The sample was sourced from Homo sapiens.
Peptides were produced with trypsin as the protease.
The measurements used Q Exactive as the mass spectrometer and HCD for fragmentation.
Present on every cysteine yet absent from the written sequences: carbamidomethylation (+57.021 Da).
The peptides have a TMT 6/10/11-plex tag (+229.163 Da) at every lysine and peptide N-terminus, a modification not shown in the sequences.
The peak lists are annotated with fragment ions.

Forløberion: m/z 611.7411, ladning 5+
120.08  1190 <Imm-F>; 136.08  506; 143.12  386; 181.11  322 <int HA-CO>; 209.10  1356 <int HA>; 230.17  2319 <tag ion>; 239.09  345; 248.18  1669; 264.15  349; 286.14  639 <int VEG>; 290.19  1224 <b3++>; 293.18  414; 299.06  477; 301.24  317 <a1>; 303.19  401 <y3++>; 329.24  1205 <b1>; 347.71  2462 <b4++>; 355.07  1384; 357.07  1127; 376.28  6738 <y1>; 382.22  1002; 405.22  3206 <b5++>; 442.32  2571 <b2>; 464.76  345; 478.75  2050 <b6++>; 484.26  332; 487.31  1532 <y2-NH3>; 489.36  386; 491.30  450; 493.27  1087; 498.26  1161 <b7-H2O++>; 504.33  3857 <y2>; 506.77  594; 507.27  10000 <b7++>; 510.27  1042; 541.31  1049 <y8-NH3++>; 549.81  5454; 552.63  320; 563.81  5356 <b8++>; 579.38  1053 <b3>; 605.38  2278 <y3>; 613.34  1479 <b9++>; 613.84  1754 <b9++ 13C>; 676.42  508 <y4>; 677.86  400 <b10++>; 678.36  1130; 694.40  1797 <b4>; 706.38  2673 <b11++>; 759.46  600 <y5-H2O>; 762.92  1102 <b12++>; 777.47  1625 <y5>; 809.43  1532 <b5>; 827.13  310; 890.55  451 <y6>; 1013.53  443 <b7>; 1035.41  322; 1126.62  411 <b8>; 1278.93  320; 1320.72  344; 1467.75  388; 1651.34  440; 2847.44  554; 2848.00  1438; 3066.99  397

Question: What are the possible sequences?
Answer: VIHDN(deam)FGIVEGLMTTVHAITATQK
Reliability: 0.99
Could also be: -

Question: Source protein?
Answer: Glyceraldehyde-3-phosphate dehydrogenase (GAPDH, P04406), residues 163 to 186.

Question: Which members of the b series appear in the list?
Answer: b1, b2, b3, b4, b5, b6, b7, b8, b9, b10, b11 and b12.